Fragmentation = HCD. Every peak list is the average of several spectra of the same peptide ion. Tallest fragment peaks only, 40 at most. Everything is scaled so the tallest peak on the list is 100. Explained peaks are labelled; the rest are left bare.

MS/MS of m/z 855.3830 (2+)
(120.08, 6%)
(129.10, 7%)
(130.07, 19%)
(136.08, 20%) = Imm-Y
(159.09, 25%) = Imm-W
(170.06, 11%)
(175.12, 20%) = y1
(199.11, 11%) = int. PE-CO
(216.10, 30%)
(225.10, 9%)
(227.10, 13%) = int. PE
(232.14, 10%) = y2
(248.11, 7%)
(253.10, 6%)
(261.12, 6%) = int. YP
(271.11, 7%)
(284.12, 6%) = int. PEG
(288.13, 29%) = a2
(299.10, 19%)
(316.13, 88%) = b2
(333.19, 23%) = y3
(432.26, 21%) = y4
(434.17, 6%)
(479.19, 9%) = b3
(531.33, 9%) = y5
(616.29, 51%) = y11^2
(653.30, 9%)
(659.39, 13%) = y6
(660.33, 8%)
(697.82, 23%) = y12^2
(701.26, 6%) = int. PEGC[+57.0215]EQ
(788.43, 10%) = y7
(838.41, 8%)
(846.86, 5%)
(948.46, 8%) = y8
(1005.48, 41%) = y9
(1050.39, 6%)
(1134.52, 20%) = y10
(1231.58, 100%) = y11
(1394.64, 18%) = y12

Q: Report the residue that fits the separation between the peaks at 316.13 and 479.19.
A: The two peaks differ by 163.06; this matches tyrosine (Y), residue mass 163.06.

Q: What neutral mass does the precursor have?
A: From (m/z − 1.00728) × 2 we get 1708.751 Da.

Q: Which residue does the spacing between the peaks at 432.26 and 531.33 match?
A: Measured gap 99.07 versus residue mass 99.07: a match to valine (V).

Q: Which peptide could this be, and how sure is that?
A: WEYPEGC[+57.0215]EQVVTGR
Assignment confidence: 0.99
Competing matches: none close